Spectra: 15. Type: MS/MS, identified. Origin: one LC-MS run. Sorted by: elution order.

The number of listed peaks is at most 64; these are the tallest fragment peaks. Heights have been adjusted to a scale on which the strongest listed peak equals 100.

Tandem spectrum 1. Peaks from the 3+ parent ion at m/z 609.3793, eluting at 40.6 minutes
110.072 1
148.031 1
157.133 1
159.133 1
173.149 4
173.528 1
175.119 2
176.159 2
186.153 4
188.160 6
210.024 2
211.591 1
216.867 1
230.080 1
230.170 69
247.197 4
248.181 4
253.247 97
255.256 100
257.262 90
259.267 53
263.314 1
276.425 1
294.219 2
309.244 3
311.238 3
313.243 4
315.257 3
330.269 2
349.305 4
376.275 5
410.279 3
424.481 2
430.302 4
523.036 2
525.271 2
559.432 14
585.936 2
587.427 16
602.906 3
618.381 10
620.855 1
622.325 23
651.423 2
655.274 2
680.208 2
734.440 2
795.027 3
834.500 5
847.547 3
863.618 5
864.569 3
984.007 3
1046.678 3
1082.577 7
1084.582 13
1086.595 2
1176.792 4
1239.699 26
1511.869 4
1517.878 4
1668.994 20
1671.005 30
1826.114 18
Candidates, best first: {"[+229.1629]-K[+229.1629]PYK[+229.1629]PC[+45.9877]K[+229.1629]": 0.90}
Peak identities: 230.17 tag ion | 294.22 b(1)++ | 376.28 y(1) | 525.27 y(2) | 559.43 a(1) | 587.43 b(1) | 602.91 b(4)++ | 622.33 y(3) | 651.42 b(5)++ | 847.55 b(3) | 1239.70 y(6) | 1826.11 precursor

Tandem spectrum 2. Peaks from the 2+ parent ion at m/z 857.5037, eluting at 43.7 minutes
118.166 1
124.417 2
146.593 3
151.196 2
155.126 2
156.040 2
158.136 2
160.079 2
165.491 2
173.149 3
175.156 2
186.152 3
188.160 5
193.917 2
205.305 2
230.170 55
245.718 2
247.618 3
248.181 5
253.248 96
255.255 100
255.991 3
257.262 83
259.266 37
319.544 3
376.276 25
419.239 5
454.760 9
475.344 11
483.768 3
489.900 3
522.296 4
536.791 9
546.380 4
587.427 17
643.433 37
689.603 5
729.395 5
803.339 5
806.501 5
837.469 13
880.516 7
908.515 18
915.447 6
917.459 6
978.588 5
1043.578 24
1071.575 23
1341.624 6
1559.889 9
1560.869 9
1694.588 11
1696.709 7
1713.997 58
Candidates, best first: {"[+229.1629]-K[+229.1629]C[+45.9877]TAYPAVK[+229.1629]": 0.90}
Peak identities: 230.17 tag ion | 376.28 y(1) | 454.76 b(4)++ | 475.34 y(2) | 546.38 y(3) | 587.43 b(1) | 643.43 y(4) | 806.50 y(5) | 837.47 b(3) | 880.52 a(4) | 908.52 b(4) | 978.59 y(7) | 1043.58 a(5) | 1071.58 b(5) | 1714.00 precursor

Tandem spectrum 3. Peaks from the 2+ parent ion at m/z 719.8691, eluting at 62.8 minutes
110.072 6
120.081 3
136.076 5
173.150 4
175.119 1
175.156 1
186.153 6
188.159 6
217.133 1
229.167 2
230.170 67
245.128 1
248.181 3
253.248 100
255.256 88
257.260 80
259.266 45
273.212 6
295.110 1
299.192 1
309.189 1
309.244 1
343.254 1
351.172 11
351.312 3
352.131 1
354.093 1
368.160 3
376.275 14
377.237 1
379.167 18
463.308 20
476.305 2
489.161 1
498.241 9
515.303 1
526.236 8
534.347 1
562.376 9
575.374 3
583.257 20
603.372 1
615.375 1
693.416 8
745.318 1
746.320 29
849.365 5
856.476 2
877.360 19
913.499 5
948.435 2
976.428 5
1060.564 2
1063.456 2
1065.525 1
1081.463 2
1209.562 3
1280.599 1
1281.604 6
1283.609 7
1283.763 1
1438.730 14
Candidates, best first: {"[+229.1629]-C[+45.9877]FGYMVSK[+229.1629]": 0.90}
Peak identities: 120.08 immonium F | 136.08 immonium Y | 230.17 tag ion | 351.17 a(1) | 352.13 internal GYM | 368.16 internal FGY | 376.28 y(1) | 379.17 b(1) | 463.31 y(2) | 498.24 a(2) | 526.24 b(2) | 562.38 y(3) | 583.26 b(3) | 693.42 y(4) | 746.32 b(4) | 849.37 a(5) | 856.48 y(5) | 877.36 b(5) | 913.50 y(6) | 948.44 a(6) | 976.43 b(6) | 1060.56 y(7) | 1063.46 b(7) | 1438.73 precursor

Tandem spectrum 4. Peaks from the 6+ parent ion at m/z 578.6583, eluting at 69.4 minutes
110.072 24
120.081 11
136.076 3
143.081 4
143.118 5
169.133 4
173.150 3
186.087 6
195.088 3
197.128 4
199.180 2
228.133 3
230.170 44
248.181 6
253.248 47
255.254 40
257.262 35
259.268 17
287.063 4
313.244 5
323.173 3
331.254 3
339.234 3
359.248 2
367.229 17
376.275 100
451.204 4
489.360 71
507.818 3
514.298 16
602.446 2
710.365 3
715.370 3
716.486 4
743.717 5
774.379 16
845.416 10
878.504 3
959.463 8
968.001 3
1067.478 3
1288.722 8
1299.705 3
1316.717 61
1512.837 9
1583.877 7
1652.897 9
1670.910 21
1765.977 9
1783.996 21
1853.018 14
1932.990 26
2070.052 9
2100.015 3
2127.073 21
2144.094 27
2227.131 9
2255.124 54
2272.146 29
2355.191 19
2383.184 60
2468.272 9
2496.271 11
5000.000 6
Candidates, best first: {"[+229.1629]-HFMEANK[+229.1629]PVASIC[+45.9877]HGQQILAAGGLLK[+229.1629]": 0.90}
Peak identities: 110.07 immonium H | 120.08 immonium F | 143.08 internal AA | 169.13 internal PV-CO | 186.09 internal AN | 195.09 internal HG | 197.13 internal PV | 228.13 internal GGL | 230.17 tag ion | 287.06 internal C[+45.9877]H | 323.17 b(3)++ | 339.23 a(1) | 359.25 y(1)-NH3 | 367.23 b(1) | 376.28 y(1) | 451.20 internal HGQQ | 489.36 y(2) | 514.30 b(2) | 602.45 y(3) | 716.49 y(5) | 774.38 b(4) | 845.42 b(5) | 959.46 b(6) | 1288.72 a(7) | 1316.72 b(7) | 1512.84 b(9) | 1583.88 b(10) | 1652.90 b(11)-H2O | 1670.91 b(11) | 1765.98 b(12)-H2O | 1784.00 b(12) | 1932.99 b(13) | 2070.05 b(14) | 2127.07 b(15) | 2227.13 a(16) | 2255.12 b(16) | 2355.19 a(17) | 2383.18 b(17) | 2468.27 a(18) | 2496.27 b(18)

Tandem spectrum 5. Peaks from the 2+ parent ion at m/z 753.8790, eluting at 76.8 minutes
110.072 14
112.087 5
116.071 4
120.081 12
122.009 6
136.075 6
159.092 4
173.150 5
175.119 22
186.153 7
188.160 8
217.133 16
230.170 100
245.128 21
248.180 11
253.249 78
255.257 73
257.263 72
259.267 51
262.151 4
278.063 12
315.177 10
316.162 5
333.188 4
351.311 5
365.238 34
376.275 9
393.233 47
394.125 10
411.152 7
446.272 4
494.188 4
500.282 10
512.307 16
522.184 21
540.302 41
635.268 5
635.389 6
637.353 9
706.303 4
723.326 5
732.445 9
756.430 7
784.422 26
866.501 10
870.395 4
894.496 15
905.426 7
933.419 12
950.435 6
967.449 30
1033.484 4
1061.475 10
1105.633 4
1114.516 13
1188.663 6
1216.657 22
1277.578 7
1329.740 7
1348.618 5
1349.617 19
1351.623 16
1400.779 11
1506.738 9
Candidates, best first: {"[+229.1629]-YFPFC[+45.9877]QIASR": 0.90}
Peak identities: 112.09 immonium R-NH3 | 120.08 immonium F | 136.08 immonium Y | 175.12 y(1) | 230.17 tag ion | 262.15 y(2) | 315.18 y(3)-H2O | 316.16 y(3)-NH3 | 333.19 y(3) | 365.24 a(1) | 393.23 b(1) | 394.13 internal PFC[+45.9877] | 446.27 y(4) | 512.31 a(2) | 522.18 internal PFC[+45.9877]Q | 540.30 b(2) | 635.27 internal PFC[+45.9877]QI | 637.35 b(3) | 706.30 y(6)-NH3 | 723.33 y(6) | 756.43 a(4) | 784.42 b(4) | 870.40 y(7) | 905.43 a(5) | 933.42 b(5) | 967.45 y(8) | 1033.48 a(6) | 1061.48 b(6) | 1114.52 y(9) | 1506.74 precursor

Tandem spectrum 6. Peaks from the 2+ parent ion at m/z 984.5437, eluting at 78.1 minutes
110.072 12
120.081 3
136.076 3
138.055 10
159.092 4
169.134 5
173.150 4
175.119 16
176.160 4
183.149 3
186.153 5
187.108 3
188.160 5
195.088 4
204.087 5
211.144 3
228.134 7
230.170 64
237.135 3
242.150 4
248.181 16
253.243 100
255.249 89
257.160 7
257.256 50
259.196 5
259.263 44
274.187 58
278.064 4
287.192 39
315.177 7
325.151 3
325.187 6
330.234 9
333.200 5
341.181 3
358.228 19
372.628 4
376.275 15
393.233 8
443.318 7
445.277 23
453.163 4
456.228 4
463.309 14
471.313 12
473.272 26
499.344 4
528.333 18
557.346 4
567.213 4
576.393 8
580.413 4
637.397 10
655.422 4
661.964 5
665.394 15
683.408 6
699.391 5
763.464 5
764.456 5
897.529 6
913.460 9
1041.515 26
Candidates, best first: {"[+229.1629]-GAIGHVC[+45.9877]QVIGAVVDVR": 0.90}
Peak identities: 110.07 immonium H | 175.12 y(1) | 228.13 internal GAV | 230.17 tag ion | 242.15 internal AIG | 257.16 y(2)-NH3 | 259.20 a(1) | 274.19 y(2) | 287.19 b(1) | 330.23 a(2) | 358.23 b(2) | 443.32 a(3) | 471.31 b(3) | 528.33 b(4) | 637.40 a(5) | 665.39 b(5) | 764.46 b(6) | 913.46 b(7) | 1041.52 b(8)

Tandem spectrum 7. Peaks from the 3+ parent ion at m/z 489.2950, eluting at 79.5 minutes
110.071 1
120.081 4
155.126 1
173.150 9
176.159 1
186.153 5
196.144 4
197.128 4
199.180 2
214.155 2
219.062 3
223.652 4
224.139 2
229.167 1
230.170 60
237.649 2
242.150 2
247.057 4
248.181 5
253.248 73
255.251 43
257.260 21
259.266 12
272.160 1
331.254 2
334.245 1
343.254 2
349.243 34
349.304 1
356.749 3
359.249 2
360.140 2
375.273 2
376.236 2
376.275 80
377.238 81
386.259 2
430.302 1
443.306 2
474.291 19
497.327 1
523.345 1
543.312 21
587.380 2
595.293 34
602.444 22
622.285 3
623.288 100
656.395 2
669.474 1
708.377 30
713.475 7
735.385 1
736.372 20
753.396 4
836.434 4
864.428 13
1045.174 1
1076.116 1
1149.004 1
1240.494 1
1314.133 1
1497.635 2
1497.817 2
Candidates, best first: {"[+229.1629]-FPC[+45.9877]IQIIK[+229.1629]": 0.90}
Peak identities: 120.08 immonium F | 214.16 internal IQ-CO | 219.06 internal PC[+45.9877]-CO | 230.17 tag ion | 242.15 internal IQ | 247.06 internal PC[+45.9877] | 349.24 a(1) | 359.25 y(1)-NH3 | 360.14 internal PC[+45.9877]I | 376.28 y(1) | 377.24 b(1) | 474.29 b(2) | 595.29 a(3) | 602.44 y(3) | 623.29 b(3) | 708.38 a(4) | 713.48 y(4)-NH3 | 736.37 b(4) | 836.43 a(5) | 864.43 b(5)

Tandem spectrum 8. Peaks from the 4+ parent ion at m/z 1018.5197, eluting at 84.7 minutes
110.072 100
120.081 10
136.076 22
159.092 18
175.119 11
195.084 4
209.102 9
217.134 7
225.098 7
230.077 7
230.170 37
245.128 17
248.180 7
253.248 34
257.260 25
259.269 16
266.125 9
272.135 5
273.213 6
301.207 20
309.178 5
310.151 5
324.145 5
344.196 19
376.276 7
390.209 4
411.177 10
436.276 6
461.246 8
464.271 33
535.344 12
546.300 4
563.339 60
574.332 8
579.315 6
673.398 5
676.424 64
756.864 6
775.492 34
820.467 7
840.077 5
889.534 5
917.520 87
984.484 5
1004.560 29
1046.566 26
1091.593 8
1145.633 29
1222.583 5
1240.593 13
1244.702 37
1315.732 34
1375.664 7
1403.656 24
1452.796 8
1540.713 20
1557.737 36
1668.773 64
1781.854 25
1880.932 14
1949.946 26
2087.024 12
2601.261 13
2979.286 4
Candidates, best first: {"[+229.1629]-AYVIVNDSC[+45.9877]YHQLVSHWLNTHAVVEPFVIATNR": 0.90}
Peak identities: 110.07 immonium H | 120.08 immonium F | 136.08 immonium Y | 159.09 immonium W | 175.12 y(1) | 209.10 internal HA | 217.13 internal PF-CO | 225.10 internal SH | 230.08 internal ND | 230.17 tag ion | 245.13 internal PF | 266.13 internal HQ | 272.14 y(2)-NH3 | 273.21 a(1) | 301.21 b(1) | 310.15 internal THA | 324.15 internal HW | 344.20 internal PFV | 390.21 y(3) | 411.18 internal SHW | 436.28 a(2) | 461.25 y(4) | 464.27 b(2) | 535.34 a(3) | 563.34 b(3) | 574.33 y(5) | 673.40 y(6) | 676.42 b(4) | 775.49 b(5) | 820.47 y(7) | 840.08 b(19)+++ | 889.53 b(6) | 917.52 y(8) | 984.48 b(15)++ | 1004.56 b(7) | 1046.57 y(9) | 1091.59 b(8) | 1145.63 y(10) | 1222.58 b(9)-H2O | 1240.59 b(9) | 1244.70 y(11) | 1315.73 y(12) | 1375.66 a(10) | 1403.66 b(10) | 1452.80 y(13) | 1540.71 b(11) | 1668.77 b(12) | 1781.85 b(13) | 1880.93 b(14) | 1949.95 b(15)-H2O | 2601.26 b(20)-H2O

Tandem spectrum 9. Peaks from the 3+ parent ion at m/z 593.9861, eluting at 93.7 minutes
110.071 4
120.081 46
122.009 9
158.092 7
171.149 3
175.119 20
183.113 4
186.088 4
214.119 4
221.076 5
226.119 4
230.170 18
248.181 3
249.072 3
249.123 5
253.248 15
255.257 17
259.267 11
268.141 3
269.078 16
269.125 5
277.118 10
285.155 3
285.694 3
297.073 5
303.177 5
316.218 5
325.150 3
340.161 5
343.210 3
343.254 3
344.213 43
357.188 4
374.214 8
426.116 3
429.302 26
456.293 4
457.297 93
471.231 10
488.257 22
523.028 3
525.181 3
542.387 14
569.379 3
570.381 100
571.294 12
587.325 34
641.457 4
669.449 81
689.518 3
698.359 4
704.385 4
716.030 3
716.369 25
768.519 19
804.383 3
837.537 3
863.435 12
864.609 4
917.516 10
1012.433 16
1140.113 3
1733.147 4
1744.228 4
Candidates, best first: {"[+229.1629]-NLIVVC[+45.9877]FEVNAQR": 0.90}
Peak identities: 120.08 immonium F | 158.09 y(1)-NH3 | 175.12 y(1) | 186.09 internal NA | 214.12 internal VN | 221.08 internal VC[+45.9877]-CO | 230.17 tag ion | 249.07 internal VC[+45.9877] | 249.12 internal FE-CO | 269.08 internal C[+45.9877]F-CO | 277.12 internal FE | 285.16 internal VNA | 297.07 internal C[+45.9877]F | 303.18 y(2) | 316.22 a(1) | 344.21 b(1) | 357.19 y(3)-NH3 | 374.21 y(3) | 426.12 internal C[+45.9877]FE | 429.30 a(2) | 457.30 b(2) | 471.23 y(4)-NH3 | 488.26 y(4) | 525.18 internal VC[+45.9877]FE | 542.39 a(3) | 570.38 b(3) | 587.33 y(5) | 641.46 a(4) | 669.45 b(4) | 698.36 y(6)-H2O | 716.37 y(6) | 768.52 b(5) | 863.44 y(7) | 917.52 b(6) | 1012.43 y(8)

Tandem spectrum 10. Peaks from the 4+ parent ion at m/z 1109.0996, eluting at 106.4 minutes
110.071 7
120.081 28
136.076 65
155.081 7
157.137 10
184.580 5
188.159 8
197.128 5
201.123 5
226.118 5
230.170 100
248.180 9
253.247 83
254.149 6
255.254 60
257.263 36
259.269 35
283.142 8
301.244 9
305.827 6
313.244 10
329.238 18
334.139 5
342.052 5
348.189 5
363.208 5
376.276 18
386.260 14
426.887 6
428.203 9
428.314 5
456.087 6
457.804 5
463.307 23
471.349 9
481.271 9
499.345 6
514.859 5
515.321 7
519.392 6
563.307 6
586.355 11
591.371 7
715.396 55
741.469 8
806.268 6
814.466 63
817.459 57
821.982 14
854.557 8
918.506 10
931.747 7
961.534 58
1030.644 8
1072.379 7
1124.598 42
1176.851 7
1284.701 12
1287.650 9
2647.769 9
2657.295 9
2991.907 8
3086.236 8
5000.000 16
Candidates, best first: {"(tmt)-VWAEVFYYLAENNVQFEGILLK(tmt)PSM(ox)VTPGAESK(tmt)": 0.90}
Calculated monoisotopic mass: 4432.3637 Da
Explained intensity: 56%
Bond coverage: 12 of 32
Peak identities: 120.08 immonium F | 136.08 immonium Y | 155.08 internal PG | 201.12 internal VT | 226.12 internal PGA | 230.17 tag ion | 301.24 a(1) | 329.24 b(1) | 334.14 internal FEG | 348.19 internal YLA | 376.28 y(1) | 463.31 y(2) | 471.35 internal LK(tmt) | 515.32 b(2) | 586.36 b(3) | 715.40 b(4) | 814.47 b(5) | 817.46 y(6) | 918.51 y(7) | 961.53 b(6) | 1124.60 b(7) | 1284.70 y(11)-CH4SO | 1287.65 b(8)

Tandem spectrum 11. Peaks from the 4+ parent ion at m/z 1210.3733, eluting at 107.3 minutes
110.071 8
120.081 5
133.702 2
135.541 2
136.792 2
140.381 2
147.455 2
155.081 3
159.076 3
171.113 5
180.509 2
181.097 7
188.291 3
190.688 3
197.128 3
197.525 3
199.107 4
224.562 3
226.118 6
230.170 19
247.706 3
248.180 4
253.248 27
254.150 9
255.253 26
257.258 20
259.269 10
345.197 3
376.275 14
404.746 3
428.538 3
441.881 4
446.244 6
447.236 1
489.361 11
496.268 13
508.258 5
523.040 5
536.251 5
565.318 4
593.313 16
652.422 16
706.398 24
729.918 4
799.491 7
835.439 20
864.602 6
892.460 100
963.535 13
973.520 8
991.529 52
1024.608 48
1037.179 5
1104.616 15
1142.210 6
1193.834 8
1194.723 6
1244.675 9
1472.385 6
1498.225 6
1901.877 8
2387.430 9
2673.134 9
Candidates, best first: {"(tmt)-DTFLEGVLASLPTLGAGESAFNIHFEWDHEMGIPGAFYIK(tmt)": 0.90}
Calculated monoisotopic mass: 4837.4508 Da
Explained intensity: 65%
Bond coverage: 13 of 39
Peak identities: 110.07 immonium H | 120.08 immonium F | 155.08 internal PG | 159.08 internal AS | 171.11 internal LG | 181.10 internal PT-H2O | 199.11 internal PT | 226.12 internal PGA | 230.17 tag ion | 345.20 b(1) | 376.28 y(1) | 446.24 b(2) | 489.36 y(2) | 536.25 internal PGAFY | 565.32 a(3) | 593.31 b(3) | 652.42 y(3) | 706.40 b(4) | 799.49 y(4) | 835.44 b(5) | 892.46 b(6) | 963.54 a(7) | 973.52 b(7)-H2O | 991.53 b(7) | 1024.61 y(7) | 1104.62 b(8) | 1244.68 b(10)-H2O

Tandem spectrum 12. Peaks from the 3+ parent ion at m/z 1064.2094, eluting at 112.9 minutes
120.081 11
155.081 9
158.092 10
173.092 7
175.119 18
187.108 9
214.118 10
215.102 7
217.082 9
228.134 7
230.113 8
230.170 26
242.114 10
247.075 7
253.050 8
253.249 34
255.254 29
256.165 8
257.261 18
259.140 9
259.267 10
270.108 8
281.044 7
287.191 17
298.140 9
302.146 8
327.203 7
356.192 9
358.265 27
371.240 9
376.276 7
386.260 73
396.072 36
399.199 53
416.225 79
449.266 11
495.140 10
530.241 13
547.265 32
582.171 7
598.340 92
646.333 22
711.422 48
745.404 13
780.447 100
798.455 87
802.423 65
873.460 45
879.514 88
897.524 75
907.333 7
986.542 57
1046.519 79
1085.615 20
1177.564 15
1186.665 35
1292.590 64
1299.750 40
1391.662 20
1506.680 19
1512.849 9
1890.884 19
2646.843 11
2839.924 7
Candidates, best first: {"[+229.1629]-GVPDISVC[+45.9877]MDVDTANVLTVLAGVVMPGSR": 0.90}
Peak identities: 155.08 internal PG | 158.09 y(1)-NH3 | 173.09 internal TA | 175.12 y(1) | 187.11 internal SV | 214.12 internal NV | 215.10 internal DV | 217.08 internal DT | 228.13 internal AGV | 230.17 tag ion | 242.11 internal PGS | 247.08 internal MD | 253.05 internal C[+45.9877]M-CO | 256.17 internal GVV | 281.04 internal C[+45.9877]M | 287.19 b(1) | 302.15 y(3)-NH3 | 327.20 internal NVL | 358.27 a(2) | 386.26 b(2) | 396.07 internal C[+45.9877]MD | 399.20 y(4)-NH3 | 416.23 y(4) | 495.14 internal VC[+45.9877]MD | 530.24 y(5)-NH3 | 547.27 y(5) | 598.34 b(4) | 646.33 y(6) | 711.42 b(5) | 745.40 y(7) | 780.45 b(6)-H2O | 798.46 b(6) | 802.42 y(8) | 873.46 y(9) | 879.51 b(7)-H2O | 897.52 b(7) | 986.54 y(10) | 1046.52 b(8) | 1085.62 y(11) | 1177.56 b(9) | 1186.67 y(12) | 1292.59 b(10) | 1299.75 y(13) | 1391.66 b(11) | 1506.68 b(12) | 1512.85 y(15)

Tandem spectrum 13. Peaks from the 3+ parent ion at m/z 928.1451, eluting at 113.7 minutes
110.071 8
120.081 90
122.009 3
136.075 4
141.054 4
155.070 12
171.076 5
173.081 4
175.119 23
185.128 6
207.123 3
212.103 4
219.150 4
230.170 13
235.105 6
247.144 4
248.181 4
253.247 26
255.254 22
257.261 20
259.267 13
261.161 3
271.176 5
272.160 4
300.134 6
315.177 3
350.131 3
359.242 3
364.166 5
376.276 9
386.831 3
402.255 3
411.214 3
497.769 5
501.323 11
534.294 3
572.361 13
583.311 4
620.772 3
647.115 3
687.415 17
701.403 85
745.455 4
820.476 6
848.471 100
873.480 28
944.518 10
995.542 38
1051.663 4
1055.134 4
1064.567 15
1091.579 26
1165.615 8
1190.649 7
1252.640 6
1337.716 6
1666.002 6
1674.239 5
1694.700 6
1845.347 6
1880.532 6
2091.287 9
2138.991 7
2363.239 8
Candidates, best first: {"[+229.1629]-ATVAEFFSTC[+45.9877]IFVFAGEGSALALR": 0.90}
Peak identities: 120.08 immonium F | 175.12 y(1) | 185.13 internal AL | 219.15 internal FV-CO | 230.17 tag ion | 247.14 internal FV | 261.16 internal IF | 271.18 y(2)-NH3 | 272.16 internal TVA | 359.24 y(3) | 402.26 b(2) | 501.32 b(3) | 572.36 b(4) | 687.42 y(7) | 701.40 b(5) | 820.48 a(6) | 848.47 b(6) | 873.48 y(9) | 944.52 y(10) | 995.54 b(7) | 1064.57 b(8)-H2O | 1091.58 y(11) | 1165.62 b(9)-H2O | 1190.65 y(12) | 1337.72 y(13)

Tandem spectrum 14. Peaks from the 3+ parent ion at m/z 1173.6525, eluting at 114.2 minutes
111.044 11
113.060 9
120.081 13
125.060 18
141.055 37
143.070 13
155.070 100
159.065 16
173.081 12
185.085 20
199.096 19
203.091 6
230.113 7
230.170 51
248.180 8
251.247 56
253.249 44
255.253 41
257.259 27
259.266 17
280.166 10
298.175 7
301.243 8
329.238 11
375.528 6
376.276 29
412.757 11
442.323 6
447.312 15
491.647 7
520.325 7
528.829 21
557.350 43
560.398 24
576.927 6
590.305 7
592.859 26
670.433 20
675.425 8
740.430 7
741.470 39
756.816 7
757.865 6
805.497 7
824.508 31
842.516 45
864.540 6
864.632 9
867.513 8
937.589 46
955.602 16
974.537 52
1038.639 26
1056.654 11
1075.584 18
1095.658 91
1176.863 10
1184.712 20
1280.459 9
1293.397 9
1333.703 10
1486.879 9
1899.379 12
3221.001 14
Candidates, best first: {"[+229.1629]-VIDLATLTGAC[+45.9877]IIALGPSIAGAFTPSDDLAK[+229.1629]": 0.90}
Peak identities: 120.08 immonium F | 230.11 internal TGA | 230.17 tag ion | 280.17 internal PSI-H2O | 298.18 internal PSI | 301.24 a(1) | 329.24 b(1) | 376.28 y(1) | 442.32 b(2) | 447.31 y(2) | 557.35 b(3) | 560.40 y(3) | 670.43 b(4) | 675.43 y(4) | 741.47 b(5) | 824.51 b(6)-H2O | 842.52 b(6) | 937.59 b(7)-H2O | 955.60 b(7) | 974.54 y(7) | 1038.64 b(8)-H2O | 1056.65 b(8) | 1075.58 y(8) | 1095.66 b(9)-H2O | 1184.71 b(10) | 1333.70 b(11)

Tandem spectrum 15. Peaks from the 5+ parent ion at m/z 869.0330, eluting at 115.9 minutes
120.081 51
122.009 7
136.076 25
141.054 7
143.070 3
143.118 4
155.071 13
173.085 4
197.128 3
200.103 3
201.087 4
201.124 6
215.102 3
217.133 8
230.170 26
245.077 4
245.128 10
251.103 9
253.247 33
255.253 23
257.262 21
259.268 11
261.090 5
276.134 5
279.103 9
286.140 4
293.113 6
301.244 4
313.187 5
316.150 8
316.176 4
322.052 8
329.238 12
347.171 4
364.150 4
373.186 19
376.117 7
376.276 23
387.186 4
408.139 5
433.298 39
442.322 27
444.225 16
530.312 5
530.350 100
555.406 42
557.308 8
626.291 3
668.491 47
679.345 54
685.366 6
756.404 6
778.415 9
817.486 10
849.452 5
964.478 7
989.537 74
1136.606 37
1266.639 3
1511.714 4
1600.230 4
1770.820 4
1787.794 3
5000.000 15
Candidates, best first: {"[+229.1629]-VLLLC[+45.9877]GDFMEDYEAMVPFQALQAFGITVDAVC[+45.9877]PGK[+229.1629]": 0.90}
Peak identities: 120.08 immonium F | 136.08 immonium Y | 197.13 internal VP | 200.10 internal QA | 201.09 internal EA | 201.12 internal TV | 215.10 internal VD | 217.13 internal PF-CO | 230.17 tag ion | 245.08 internal ED | 245.13 internal PF | 261.09 internal ME | 276.13 internal FQ | 286.14 internal VDA | 293.11 internal YE | 301.24 a(1) | 313.19 internal QAL | 316.15 internal TVD | 322.05 internal C[+45.9877]GD | 329.24 b(1) | 347.17 internal FQA | 364.15 internal YEA | 373.19 internal PFQ | 376.12 internal MED | 376.28 y(1) | 387.19 internal TVDA | 408.14 internal EDY | 433.30 y(2) | 442.32 b(2) | 444.23 internal PFQA | 530.35 y(3) | 555.41 b(3) | 557.31 internal PFQAL | 668.49 b(4) | 679.35 y(4) | 685.37 internal PFQALQ | 778.42 y(5) | 817.49 b(5) | 849.45 y(6) | 964.48 y(7) | 989.54 b(7) | 1136.61 b(8) | 1511.71 b(11)

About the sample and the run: This sample is of Lathyrus oleraceus subsp. oleraceus origin. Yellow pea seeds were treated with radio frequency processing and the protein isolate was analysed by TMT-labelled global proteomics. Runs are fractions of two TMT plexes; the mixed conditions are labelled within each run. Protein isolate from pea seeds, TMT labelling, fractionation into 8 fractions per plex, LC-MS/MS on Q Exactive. Sample details: material: seed protein isolate. Digestion was done with trypsin. Acquisition instrument: Q Exactive.